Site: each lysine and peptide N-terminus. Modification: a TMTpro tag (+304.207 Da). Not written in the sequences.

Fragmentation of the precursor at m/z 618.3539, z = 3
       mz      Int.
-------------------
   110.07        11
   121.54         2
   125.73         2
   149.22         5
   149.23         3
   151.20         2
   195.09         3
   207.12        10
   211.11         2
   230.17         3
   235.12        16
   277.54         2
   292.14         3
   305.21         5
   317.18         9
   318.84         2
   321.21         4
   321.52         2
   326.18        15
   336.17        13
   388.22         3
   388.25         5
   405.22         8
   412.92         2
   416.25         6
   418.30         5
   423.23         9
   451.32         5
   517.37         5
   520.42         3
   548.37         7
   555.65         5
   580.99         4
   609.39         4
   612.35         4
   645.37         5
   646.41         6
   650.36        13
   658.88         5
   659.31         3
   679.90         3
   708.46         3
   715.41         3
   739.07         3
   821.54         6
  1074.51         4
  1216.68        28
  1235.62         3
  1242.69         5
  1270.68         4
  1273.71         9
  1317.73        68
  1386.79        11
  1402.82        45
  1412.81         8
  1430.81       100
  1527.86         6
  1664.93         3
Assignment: LVELERGDTLPHGL
Estimated probability: 99%
Mods: only the fixed ones
Elemental formula: C76[13C]7H138N20[15N]2O25
Theoretical neutral mass: 1852.0379 Da
Bond coverage: 8 of 13
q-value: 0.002
Protein match: Collagen alpha-5(VI) chain (Col6a5, A6H584)
Position in protein: 2211-2224
Precursor neutral mass: 1852.040 Da
Specificity: one end was not made by the enzyme
Assignments:
| m/z | ion |
|---|---|
| 326.18 | y3 |
| 423.23 | y4 |
| 418.30 | b1 |
| 517.37 | b2 |
| 646.41 | b3 |
| 1216.68 | b8 |
| 1317.73 | b9 |
| 1430.81 | b10 |
| 1527.86 | b11 |
| 1664.93 | b12 |
| 405.22 | y4-H2O |
| 650.36 | b9-H2O++ |
| 1412.81 | b10-H2O |
| 1402.82 | a10 |
| 612.35 | precursor-H2O+++ |
| 195.09 | int HG |
| 207.12 | int PH-CO |
| 235.12 | int PH |
| 292.14 | int PHG |
| 110.07 | imm(H) |
| 305.21 | cleaved tag |

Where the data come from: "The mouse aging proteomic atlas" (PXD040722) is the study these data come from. The specimen is from Mus musculus. Experimental condition: strain: C57BL/6J; genotype: wild type; mixed in run: ages 6, 15, 24 and 30 months. Proteolysis was carried out with trypsin. Tandem mass spectra were obtained on Orbitrap Fusion Lumos.